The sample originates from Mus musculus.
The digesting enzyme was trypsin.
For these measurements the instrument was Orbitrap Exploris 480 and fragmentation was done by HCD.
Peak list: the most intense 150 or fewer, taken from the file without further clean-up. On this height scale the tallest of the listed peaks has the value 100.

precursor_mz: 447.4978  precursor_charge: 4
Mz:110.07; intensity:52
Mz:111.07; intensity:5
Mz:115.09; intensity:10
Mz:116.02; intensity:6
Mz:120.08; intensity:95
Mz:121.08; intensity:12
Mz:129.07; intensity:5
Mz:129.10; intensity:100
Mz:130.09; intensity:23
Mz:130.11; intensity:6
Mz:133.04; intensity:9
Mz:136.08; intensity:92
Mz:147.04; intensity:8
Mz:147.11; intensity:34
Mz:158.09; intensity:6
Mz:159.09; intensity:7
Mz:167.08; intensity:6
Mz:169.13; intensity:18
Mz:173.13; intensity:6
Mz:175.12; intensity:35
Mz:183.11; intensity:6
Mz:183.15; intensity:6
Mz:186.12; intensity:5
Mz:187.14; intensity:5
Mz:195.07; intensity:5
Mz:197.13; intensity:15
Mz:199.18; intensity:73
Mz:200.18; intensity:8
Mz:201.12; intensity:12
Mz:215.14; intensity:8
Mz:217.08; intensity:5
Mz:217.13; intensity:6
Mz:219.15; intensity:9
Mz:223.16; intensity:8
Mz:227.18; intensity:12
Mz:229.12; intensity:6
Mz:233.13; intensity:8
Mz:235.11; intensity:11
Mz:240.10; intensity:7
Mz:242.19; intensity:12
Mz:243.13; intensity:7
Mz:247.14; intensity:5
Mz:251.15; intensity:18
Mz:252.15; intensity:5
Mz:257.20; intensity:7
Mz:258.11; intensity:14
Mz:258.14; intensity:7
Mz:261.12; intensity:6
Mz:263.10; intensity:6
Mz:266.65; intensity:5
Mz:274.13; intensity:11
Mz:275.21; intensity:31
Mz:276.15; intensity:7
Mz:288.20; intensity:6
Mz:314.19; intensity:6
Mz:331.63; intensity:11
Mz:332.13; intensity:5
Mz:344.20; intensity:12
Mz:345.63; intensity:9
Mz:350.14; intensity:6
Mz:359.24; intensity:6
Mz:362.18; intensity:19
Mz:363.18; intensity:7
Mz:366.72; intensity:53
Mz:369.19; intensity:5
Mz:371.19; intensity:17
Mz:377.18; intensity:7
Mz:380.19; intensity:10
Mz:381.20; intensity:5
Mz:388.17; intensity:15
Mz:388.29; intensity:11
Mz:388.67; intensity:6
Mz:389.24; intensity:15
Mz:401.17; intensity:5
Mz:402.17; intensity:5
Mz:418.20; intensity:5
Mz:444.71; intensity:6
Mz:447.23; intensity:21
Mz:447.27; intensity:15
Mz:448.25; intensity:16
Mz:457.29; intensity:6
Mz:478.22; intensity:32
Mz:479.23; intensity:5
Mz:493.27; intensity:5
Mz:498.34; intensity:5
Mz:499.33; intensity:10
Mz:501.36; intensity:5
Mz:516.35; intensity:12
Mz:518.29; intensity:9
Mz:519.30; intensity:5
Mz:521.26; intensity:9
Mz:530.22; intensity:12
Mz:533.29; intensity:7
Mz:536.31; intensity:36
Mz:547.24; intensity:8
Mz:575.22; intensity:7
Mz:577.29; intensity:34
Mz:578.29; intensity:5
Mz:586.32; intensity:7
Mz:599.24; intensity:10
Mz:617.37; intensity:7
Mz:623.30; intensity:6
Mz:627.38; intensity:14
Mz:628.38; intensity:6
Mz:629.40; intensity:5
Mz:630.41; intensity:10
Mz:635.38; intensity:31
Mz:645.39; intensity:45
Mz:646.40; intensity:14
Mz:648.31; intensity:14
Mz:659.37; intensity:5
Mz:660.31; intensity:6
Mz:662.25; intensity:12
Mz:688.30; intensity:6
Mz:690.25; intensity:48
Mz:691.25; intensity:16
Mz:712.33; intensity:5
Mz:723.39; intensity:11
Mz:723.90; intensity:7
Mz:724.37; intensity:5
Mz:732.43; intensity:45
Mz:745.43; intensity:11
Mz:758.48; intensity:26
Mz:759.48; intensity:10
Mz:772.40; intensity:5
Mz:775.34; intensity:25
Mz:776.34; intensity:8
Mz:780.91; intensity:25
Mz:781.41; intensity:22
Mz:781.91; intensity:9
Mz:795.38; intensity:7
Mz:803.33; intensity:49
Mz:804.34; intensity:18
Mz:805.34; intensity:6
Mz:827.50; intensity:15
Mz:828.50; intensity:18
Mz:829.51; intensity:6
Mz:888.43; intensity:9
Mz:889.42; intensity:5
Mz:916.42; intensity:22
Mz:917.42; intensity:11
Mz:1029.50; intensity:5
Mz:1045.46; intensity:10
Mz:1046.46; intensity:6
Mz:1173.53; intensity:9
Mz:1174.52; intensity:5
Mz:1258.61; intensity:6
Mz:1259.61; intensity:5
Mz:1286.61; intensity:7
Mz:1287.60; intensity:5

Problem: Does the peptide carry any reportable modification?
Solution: Yes, it carries carbamidomethylation on C7.

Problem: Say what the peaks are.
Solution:
129.10: y1-H2O
130.09: y1-NH3
130.11: y1-H2O iso1
133.04: Imm-C(cam)
147.11: y1
199.18: a2
200.18: a2 iso1
227.18: b2
257.20: y2-H2O
275.21: y2
314.19: y5-H2O²⁺
371.19: int LEQ
388.29: y3
401.17: int DER
498.34: y4-H2O
516.35: y4
530.22: int DERE
575.22: int EREC[+57.0215]
627.38: y5-H2O
628.38: y5-H2O iso1
645.39: y5
646.40: y5 iso1
723.39: y11²⁺
723.90: y11²⁺ iso1
758.48: y6
759.48: y6 iso1
780.91: y12²⁺
781.41: y12²⁺ iso1
781.91: y12²⁺ iso2
888.43: a7
889.42: a7 iso1
916.42: b7
917.42: b7 iso1
1029.50: b8

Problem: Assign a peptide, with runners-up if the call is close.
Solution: {"LIDEREC[+57.0215]LLEQIKK": "very strong, 99%"}
Apparently also in the isolation window: HLEINPDHPIVETLR, 4+, precursor 446.49. Ions: y1 175.12, b2 251.15, y2 288.20, b3 380.19, b4 493.27, y4 518.29, y7 827.50